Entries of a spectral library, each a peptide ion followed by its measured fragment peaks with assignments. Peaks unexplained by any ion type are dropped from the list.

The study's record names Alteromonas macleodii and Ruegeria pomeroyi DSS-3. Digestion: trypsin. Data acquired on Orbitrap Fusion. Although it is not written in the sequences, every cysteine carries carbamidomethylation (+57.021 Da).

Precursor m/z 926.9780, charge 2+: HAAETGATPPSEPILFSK
181.108 13 a2
209.103 72 b2
234.144 25 y2
262.129 25 b3-H2O
280.140 14 b3
324.226 10 int. PIL
381.211 14 y3
409.181 30 b4
411.185 12 int. PPSE
494.297 25 y4
621.323 14 int. PPSEPI
638.287 10 b7
704.438 44 y6
721.322 33 b8-H2O
739.335 52 b8
917.963 11 precursor-H2O++
1114.618 100 y10
1149.525 21 b12
1215.654 25 y11
1343.713 11 y13
Match confidence: 99%

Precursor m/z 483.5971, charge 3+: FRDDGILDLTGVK
159.076 9 int. TG
171.113 4 int. GI
187.144 9 int. LT-CO
197.128 7 int. LT-H2O
201.123 23 int. LD-CO
215.138 6 int. LT
229.116 16 int. LD
287.150 9 b2-NH3
303.203 21 y3
330.167 7 int. DLT
387.188 9 int. DLTG
404.249 37 y4
517.334 30 y5
534.229 35 b4
591.251 100 b5
614.347 4 y6-H2O
632.360 81 y6
676.339 61 a6
704.335 77 b6
745.444 34 y7
932.445 9 b8
Match confidence: 99%

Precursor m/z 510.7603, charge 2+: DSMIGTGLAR
157.133 4 int. LA-CO
158.092 3 y1-NH3
175.071 9 a2
175.119 19 y1
185.055 3 b2-H2O
185.128 4 int. LA
203.066 12 b2
217.137 12 int. MI-CO
229.130 4 y2-NH3
245.131 2 int. MI
246.156 3 y2
306.111 4 a3
316.096 28 b3-H2O
329.182 2 int. IGTG
334.106 11 b3
416.261 10 y4
517.309 10 y5
556.319 8 y6-H2O
557.308 5 y6-NH3
574.329 100 y6
669.404 4 y7-H2O
687.413 44 y7
818.454 8 y8
Match confidence: 99%

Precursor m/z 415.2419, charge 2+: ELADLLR
158.092 11 y1-NH3
159.076 6 int. AD-CO
175.119 65 y1
187.071 13 int. AD
201.123 9 int. DL-CO
215.139 63 a2
225.123 13 b2-H2O
229.118 5 int. DL
243.133 9 b2
271.176 13 y2-NH3
288.202 39 y2
296.160 8 b3-H2O
300.155 10 int. LAD
401.286 85 y3
411.187 8 b4-H2O
498.303 5 y4-H2O
516.314 71 y4
569.339 7 y5-H2O
587.351 100 y5
Match confidence: 98%